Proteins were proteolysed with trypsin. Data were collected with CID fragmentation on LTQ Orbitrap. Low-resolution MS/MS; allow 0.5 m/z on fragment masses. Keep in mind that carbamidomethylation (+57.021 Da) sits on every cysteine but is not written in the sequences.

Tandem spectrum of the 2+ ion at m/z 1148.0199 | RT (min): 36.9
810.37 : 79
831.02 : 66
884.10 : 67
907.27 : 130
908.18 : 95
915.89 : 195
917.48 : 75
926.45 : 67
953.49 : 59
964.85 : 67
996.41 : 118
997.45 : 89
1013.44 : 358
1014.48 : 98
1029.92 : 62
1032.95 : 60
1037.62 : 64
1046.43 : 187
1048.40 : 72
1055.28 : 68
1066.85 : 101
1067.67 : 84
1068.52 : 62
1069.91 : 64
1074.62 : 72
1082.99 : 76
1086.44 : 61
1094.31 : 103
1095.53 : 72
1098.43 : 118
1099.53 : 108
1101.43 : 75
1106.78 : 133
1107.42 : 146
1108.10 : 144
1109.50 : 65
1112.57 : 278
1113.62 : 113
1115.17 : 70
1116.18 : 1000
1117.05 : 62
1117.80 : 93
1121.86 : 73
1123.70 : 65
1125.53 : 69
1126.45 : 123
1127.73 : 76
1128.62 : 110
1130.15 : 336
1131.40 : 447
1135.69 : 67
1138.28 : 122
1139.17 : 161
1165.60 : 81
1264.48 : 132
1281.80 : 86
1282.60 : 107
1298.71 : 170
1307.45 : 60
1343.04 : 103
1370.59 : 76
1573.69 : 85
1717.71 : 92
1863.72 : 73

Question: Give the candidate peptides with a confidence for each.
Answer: VSYDLGSGM[+15.9949]ASVVSNQNHNDGK (prob. 0.99)

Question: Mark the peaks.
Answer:
- y9+, 1013.44
- y10+, 1112.57
- y18++, 915.89
- y12+, 1298.71
- precursor-H2O++, 1139.17
- b13-H2O+, 1264.48
- y9-NH3+, 996.41
- y21++, 1098.43
- y10+ isotope, 1113.62
- b13+, 1282.60
- y9+ isotope, 1014.48
- y17+, 1717.71
- y15+, 1573.69
- b12-H2O+, 1165.60
- y20++, 1055.28
- y16++, 831.02

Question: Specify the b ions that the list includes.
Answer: b13.

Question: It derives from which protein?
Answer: Laminin subunit alpha-2 (LAMA2, P24043), residues 2400 to 2421.